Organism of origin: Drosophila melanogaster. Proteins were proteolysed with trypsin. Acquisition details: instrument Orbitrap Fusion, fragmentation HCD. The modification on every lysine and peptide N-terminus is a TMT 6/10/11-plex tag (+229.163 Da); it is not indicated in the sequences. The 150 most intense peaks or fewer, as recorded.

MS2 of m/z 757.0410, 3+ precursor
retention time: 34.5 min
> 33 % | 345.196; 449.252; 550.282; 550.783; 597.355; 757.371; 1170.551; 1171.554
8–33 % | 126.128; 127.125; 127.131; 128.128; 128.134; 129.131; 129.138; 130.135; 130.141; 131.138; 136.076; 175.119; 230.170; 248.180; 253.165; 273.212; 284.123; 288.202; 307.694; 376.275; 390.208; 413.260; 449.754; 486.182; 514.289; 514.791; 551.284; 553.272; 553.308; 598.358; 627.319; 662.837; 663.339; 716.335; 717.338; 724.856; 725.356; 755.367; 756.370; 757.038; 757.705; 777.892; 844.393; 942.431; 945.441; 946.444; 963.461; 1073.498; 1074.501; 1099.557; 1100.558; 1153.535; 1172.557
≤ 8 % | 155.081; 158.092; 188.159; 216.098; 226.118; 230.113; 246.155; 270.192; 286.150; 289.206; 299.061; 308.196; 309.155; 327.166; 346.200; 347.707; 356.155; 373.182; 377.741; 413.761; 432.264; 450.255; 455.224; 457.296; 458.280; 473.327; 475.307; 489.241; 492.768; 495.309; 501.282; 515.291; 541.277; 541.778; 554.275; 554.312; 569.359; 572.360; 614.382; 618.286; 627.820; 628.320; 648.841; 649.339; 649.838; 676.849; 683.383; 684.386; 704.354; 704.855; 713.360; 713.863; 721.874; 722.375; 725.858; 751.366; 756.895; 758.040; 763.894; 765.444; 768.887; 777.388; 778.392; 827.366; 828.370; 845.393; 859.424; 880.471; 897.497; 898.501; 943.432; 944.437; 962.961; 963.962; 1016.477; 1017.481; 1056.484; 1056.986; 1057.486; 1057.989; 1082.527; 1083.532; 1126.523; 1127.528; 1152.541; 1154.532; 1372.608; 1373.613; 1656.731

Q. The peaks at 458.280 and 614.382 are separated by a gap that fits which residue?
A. The residue mass of arginine (R) is 156.101, which matches the gap of 156.102.

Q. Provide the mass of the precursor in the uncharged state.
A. The neutral mass is 2268.101 Da, from (m/z − 1.00728) × 3.

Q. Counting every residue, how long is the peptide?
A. Length: 18 residues.

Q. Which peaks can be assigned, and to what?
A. 175.119 = y1, 390.208 = y3, 553.272 = y4, 716.335 = y5, 844.393 = y6, 945.441 = y7, 1016.477 = y8, 1073.498 = y9, 1170.551 = y10, 1372.608 = y12, 962.961 = y17²⁺, 345.196 = b1, 458.280 = b2, 614.382 = b3, 307.694 = b3²⁺, 897.497 = b6, 449.252 = b6²⁺, 492.768 = b7²⁺, 1099.557 = b8, 550.282 = b8²⁺, 627.319 = b10²⁺, 662.837 = b11²⁺, 713.360 = b12²⁺, 777.388 = b13²⁺, 158.092 = y1-NH3, 286.150 = y2-NH3, 373.182 = y3-NH3, 827.366 = y6-NH3, 1152.541 = y10-H2O, 1153.535 = y10-NH3, 597.355 = b3-NH3, 347.707 = b4-NH3²⁺, 765.444 = b5-NH3, 880.471 = b6-NH3, 1082.527 = b8-NH3, 541.277 = b8-H2O²⁺, 704.354 = b12-H2O²⁺, 751.366 = parent-NH3³⁺, 757.038 = parent³⁺, 155.081 = int. PG, 216.098 = int. SQ, 226.118 = int. PGA, 230.113 = int. TQ, 270.192 = int. LR, 284.123 = int. PAD, 327.166 = int. PGAT, 455.224 = int. PGATQ, 486.182 = int. PADSD, 618.286 = int. PGATQY, 136.076 = imm Y, 230.170 = whole tag, 126.128 = reporter, 127.125 = reporter, 127.131 = reporter, 128.128 = reporter, 128.134 = reporter, 129.131 = reporter, 129.138 = reporter, 130.135 = reporter, 130.141 = reporter, 131.138 = reporter, 308.196 = b3²⁺ 13C, 346.200 = b1 13C, 449.754 = b6²⁺ 13C, 450.255 = b6²⁺ 13C2, 541.778 = b8-H2O²⁺ 13C, 550.783 = b8²⁺ 13C, 551.284 = b8²⁺ 13C2, 554.275 = y4 13C, 598.358 = b3-NH3 13C, 627.820 = b10²⁺ 13C, 628.320 = b10²⁺ 13C2, 663.339 = b11²⁺ 13C, 704.855 = b12-H2O²⁺ 13C, 713.863 = b12²⁺ 13C, 717.338 = y5 13C, 777.892 = b13²⁺ 13C, 778.392 = b13²⁺ 13C2, 828.370 = y6-NH3 13C, 845.393 = y6 13C, 898.501 = b6 13C, 946.444 = y7 13C, 1017.481 = y8 13C, 1074.501 = y9 13C, 1083.532 = b8-NH3 13C, 1100.558 = b8 13C, 1154.532 = y10-NH3 13C, 1171.554 = y10 13C, 1172.557 = y10 13C2, 1373.613 = y12 13C

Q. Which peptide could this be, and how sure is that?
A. DLRPADSDPGATQYYSQR
Probability correct: 99%

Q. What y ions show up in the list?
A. y1, y3, y4, y5, y6, y7, y8, y9, y10, y12 and y17.

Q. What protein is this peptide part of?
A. Short stop, isoform H (shot, A1Z9J3), residues 1347 to 1364.

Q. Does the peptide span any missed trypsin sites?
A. There are none.